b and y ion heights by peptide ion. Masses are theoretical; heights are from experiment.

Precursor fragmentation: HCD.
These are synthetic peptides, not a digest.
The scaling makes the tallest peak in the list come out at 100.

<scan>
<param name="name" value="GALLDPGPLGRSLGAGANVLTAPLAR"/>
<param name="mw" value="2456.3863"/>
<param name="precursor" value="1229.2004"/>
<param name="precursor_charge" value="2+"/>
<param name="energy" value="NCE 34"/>
<mz>175.119 242.150 246.156 355.234 456.293 527.330 624.335 624.359 628.378 741.462 812.468 834.472 917.536 954.573 994.574 1082.632 1210.690 1323.774 1410.806</mz>
<intensity>4 2 1 1 3 1 1 1 1 1 1 1 1 1 100 1 1 1 1</intensity>
<ion>"y1" "b3" "y2" "b4" "y4" "y5" "b7" "b13^2+" "y6" "y7" "y17^2+" "b9" "y19^2+" "y9" "y21^2+" "y11" "y13" "y14" "y15"</ion>
</scan>

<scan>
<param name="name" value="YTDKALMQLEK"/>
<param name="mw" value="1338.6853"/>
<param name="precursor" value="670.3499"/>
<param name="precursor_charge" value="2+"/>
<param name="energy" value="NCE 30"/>
<mz>147.113 265.118 276.155 380.145 389.239 476.234 480.781 508.240 517.298 538.294 579.277 588.818 648.339 692.361 761.423 823.402 832.460 951.460 960.555 1064.544 1075.582 1176.629 1193.587</mz>
<intensity>73 24 39 8 28 7 23 9 9 53 27 63 61 19 52 27 100 18 34 17 65 8 20</intensity>
<ion>"y1" "b2" "y2" "b3" "y3" "b8^2+" "y8^2+" "b4" "y4" "y9^2+" "b5" "y10^2+" "y5" "b6" "y6" "b7" "y7" "b8" "y8" "b9" "y9" "y10" "b10"</ion>
</scan>

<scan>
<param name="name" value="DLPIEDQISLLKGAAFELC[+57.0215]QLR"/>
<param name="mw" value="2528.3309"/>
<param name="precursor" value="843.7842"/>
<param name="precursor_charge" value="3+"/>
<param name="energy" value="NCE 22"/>
<mz>175.119 229.118 326.171 483.247 576.292 646.843 689.376 747.414 803.443 818.419 924.467 965.487 981.527 1011.499 1046.049 1102.591 1151.117 1164.583</mz>
<intensity>21 42 19 7 11 10 15 9 29 16 15 11 28 10 46 19 100 16</intensity>
<ion>"y1" "b2" "b3" "y7^2+" "y4" "y11^2+" "y5" "b14^2+" "y14^2+" "y6" "b8" "y7" "y17^2+" "b9" "y18^2+" "y19^2+" "y20^2+" "y10"</ion>
</scan>